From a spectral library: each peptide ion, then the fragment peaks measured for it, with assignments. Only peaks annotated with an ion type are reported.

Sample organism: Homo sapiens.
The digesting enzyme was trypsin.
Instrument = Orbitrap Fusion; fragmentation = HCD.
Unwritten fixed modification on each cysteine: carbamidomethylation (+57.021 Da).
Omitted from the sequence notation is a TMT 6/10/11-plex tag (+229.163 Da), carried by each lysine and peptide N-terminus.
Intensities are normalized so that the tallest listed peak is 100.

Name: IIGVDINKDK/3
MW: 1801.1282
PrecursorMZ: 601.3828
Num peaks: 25
230.170 100 cleaved tag
272.125 3 int. GVD
315.258 23 a1
343.254 34 b1
376.275 35 y1
385.209 4 int. IGVD
416.272 12 y3-17(2+)
424.785 4 y3(2+)
456.341 12 b2
473.294 12 y2-18
491.302 9 y2
513.363 11 b3
538.347 27 y5(2+)
595.862 9 y6(2+)
612.423 4 b4
673.902 19 y8(2+)
713.943 11 b9(2+)
727.452 26 b5
730.445 33 y9(2+)
822.513 14 b6-18
840.545 5 b6
954.594 5 b7
962.601 5 y4
1190.704 9 y6
1272.742 4 y7-17
Chance of being right: 0.99

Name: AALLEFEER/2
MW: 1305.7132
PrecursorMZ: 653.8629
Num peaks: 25
120.080 46 imm(F)
158.092 22 y1-17
175.118 100 y1
230.170 73 cleaved tag
243.135 6 int. LE
249.122 5 int. EF-28
273.211 26 a1
277.117 6 int. EF
287.135 18 y2-17
301.206 39 b1
304.161 68 y2
344.249 13 a2
372.245 45 b2
457.330 6 a3
485.328 60 b3
580.272 37 y4
598.412 47 b4
699.462 12 a5
727.453 80 b5
822.398 17 y6
846.524 6 a6
874.521 21 b6
935.480 16 y7
1003.567 20 b7
1006.514 23 y8
Chance of being right: 0.99

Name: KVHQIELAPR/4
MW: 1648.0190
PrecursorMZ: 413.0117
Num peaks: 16
158.093 12 y1-17
175.119 34 y1
230.170 100 cleaved tag
255.145 54 y2-17
272.171 34 y2
294.218 30 b1(2+)
317.877 27 b4(3+)
326.182 9 y3-17
343.208 25 y3
343.752 67 b2(2+)
456.292 50 y4
476.309 43 b4(2+)
567.328 17 y5-18
585.335 52 y5
587.429 9 b1
698.420 15 y6
Chance of being right: 0.99